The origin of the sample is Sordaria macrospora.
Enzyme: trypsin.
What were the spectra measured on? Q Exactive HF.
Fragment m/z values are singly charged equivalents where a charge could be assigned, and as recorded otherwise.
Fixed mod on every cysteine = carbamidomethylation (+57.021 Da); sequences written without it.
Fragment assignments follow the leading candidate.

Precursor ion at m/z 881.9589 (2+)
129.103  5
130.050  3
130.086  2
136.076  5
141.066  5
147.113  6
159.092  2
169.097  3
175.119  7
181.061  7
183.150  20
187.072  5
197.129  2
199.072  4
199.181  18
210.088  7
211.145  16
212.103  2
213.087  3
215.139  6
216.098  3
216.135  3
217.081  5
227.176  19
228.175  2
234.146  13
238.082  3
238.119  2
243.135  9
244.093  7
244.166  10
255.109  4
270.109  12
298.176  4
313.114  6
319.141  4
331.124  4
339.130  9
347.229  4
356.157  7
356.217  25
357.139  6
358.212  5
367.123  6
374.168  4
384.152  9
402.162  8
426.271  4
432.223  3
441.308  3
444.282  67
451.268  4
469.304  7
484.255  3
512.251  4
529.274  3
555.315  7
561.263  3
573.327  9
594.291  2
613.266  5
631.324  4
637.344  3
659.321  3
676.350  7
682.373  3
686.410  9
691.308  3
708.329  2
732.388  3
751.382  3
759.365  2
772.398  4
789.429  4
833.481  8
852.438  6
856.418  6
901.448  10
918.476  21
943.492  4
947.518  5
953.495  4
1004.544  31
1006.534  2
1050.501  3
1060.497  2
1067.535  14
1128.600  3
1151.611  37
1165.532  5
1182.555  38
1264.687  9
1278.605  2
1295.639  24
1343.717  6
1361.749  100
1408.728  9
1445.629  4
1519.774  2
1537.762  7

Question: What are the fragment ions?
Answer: y(1) +K 147.113, y(2) +S 234.146, y(3) +L 347.229, y(4) +P 444.282, y(5) +E 573.327, y(6) +L 686.410, y(7) +F 833.481, y(8) +N 947.518, y(9) +G 1004.544, y(10) +F 1151.611, y(11) +L 1264.687, y(12) +P 1361.749, b(3) +GGE 244.093, b(4) +S 331.124, b(5) +A 402.162, b(8) +PLF 759.365, y(1)-H2O 129.103, y(1)-NH3 130.086, y(2)-H2O 216.135, y(4)-H2O 426.271, y(5)-H2O 555.315, b(4)-H2O 313.114, b(5)-H2O 384.152, b(7)-H2O 594.291, a(3) 216.098, a(5) 374.168, internal AP 169.097, internal PL-CO 183.150, internal GE 187.072, internal ES-H2O 199.072, internal PL 211.145, internal LE-CO 215.139, internal ES 217.081, internal LE 243.135, internal PLS 298.176, internal FGN 319.141, internal PLF 358.212, internal LFGN 432.223, internal PLFGN 529.274, internal PLFGNF 676.350

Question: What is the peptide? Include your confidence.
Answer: GGESAPLFGNFLEPLSK 0.90

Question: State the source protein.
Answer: Ceramide very long chain fatty acid hydroxylase (SMACR_07221, A0A8S8ZS84), residues 168 to 184.

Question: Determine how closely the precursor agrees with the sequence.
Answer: The computed m/z is 881.9542; the error is therefore +5.4 ppm.

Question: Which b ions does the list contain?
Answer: b3, b4, b5 and b8.